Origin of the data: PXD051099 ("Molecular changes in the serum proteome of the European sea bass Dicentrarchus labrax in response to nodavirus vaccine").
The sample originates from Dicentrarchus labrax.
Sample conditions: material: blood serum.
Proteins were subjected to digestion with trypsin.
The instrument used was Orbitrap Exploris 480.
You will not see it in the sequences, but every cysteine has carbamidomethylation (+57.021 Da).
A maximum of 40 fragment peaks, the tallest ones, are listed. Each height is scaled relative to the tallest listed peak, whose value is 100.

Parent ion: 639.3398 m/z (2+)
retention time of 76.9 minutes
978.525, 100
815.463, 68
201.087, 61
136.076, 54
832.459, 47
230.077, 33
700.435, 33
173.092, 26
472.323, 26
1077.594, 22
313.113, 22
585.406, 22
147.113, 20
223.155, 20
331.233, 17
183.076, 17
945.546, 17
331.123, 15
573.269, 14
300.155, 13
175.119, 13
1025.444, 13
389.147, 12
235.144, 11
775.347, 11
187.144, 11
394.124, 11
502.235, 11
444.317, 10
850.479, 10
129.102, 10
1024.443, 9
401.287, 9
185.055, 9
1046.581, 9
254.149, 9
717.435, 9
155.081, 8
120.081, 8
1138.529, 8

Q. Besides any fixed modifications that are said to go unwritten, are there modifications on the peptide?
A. Reportable modification: yes; deamidation on N5.

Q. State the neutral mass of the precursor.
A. 1276.665 Da, which is the difference m/z − 1.00728 multiplied by 2.

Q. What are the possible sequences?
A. EAVYN(deam)DIALLR
Estimated probability: 99%

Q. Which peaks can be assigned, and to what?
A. 175.12 [y1] | 401.29 [y3] | 472.32 [y4] | 585.41 [y5] | 700.44 [y6] | 815.46 [y7] | 978.53 [y8] | 1077.59 [y9] | 201.09 [b2] | 300.16 [b3] | 183.08 [b2-H2O] | 173.09 [a2] | 394.12 [int. YN(deam)D] | 136.08 [Imm-Y]